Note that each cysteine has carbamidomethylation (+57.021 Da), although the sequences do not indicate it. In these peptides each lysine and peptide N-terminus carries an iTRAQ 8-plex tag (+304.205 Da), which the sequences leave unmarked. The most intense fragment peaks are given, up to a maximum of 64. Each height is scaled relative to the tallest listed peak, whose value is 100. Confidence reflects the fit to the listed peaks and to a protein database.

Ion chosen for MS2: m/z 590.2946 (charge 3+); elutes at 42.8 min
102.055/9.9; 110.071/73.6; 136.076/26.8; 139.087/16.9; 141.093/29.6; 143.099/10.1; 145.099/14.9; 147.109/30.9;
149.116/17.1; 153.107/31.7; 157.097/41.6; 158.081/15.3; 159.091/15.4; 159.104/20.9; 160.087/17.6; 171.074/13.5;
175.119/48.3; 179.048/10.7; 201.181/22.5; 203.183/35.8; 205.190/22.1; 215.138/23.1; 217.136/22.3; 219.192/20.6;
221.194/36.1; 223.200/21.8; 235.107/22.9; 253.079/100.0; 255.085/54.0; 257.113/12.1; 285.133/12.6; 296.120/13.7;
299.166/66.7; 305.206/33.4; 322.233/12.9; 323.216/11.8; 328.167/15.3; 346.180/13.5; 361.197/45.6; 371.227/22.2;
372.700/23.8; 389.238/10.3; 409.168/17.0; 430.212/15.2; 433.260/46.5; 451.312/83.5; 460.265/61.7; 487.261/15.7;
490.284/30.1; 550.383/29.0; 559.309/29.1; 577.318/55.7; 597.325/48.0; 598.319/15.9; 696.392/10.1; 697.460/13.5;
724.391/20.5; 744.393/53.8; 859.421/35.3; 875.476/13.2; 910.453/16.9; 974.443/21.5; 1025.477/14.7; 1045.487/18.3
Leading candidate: QGSFADDFHVWR, probability 0.99
Mods: only the fixed ones; Chemical formula: C74[13C]7H113N22[15N]O22; Calculated monoisotopic mass: 1767.8636 Da; Precursor error: -0.9 ppm; Cleavages seen: 9 of 11; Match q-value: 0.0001; Residues whose order the peaks leave open: Q1-S3
Peaks accounted for: y1 (175.12) | y2 (361.20) | y3 (460.27) | y4 (597.33) | y4(2+) (299.17) | y5 (744.39) | y5(2+) (372.70) | y6 (859.42) | y6(2+) (430.21) | y7 (974.44) | y8 (1045.49) | b3 (577.32) | b4 (724.39) | b6 (910.45) | b7 (1025.48) | b3-H2O (559.31) | a4 (696.39) | imm. H (110.07) | imm. W (159.09)

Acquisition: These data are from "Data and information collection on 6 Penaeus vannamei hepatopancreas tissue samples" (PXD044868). Sample from Penaeus vannamei. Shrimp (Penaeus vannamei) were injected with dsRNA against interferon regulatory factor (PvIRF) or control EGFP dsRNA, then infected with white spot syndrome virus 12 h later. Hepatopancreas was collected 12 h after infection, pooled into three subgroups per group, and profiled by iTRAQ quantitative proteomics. Experimental condition: material: hepatopancreas; treatment: white spot syndrome virus infection; time: 12 h post infection. Protease used: trypsin. Analysis was carried out on Q Exactive HF.